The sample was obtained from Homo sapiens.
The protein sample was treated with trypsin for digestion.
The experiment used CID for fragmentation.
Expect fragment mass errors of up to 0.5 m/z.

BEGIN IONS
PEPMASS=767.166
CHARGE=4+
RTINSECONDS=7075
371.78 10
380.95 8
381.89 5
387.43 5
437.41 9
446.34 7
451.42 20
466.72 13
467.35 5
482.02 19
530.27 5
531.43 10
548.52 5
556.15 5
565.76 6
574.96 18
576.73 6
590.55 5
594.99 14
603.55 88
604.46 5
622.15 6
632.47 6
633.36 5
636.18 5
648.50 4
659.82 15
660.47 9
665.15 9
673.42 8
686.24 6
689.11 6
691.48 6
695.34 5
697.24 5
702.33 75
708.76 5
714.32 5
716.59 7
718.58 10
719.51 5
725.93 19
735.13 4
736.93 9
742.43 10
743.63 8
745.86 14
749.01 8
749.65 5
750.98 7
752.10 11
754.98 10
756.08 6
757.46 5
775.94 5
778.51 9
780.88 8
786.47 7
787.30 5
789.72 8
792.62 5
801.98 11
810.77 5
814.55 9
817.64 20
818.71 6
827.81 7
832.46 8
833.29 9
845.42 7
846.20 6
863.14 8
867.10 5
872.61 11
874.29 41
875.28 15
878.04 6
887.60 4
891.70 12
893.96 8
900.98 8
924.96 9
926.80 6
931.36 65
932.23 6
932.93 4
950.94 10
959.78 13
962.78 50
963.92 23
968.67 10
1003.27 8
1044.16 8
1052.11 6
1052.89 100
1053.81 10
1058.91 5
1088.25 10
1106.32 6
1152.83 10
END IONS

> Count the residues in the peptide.
The peptide has 24 residues.

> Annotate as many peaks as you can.
451.42: y1
531.43: y7^2+
574.96: y8^2+
603.55: y9^2+
874.29: y14^2+
1052.89: y17^2+
702.33: y17^3+
1088.25: y18^2+
590.55: b3
691.48: b4
778.51: b5
891.70: b6
962.78: b7
931.36: b15^2+
959.78: b16^2+
1152.83: b20^2+
963.92: b7 13C

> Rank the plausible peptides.
[+304.2071]-ATLTSLAPEMGEELLGSEGIHSSK[+304.2071]
Confidence: secure, 99%
Next best: none close

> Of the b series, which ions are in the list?
b3, b4, b5, b6, b7, b15, b16 and b20.

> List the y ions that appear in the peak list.
y1, y7, y8, y9, y14, y17 and y18.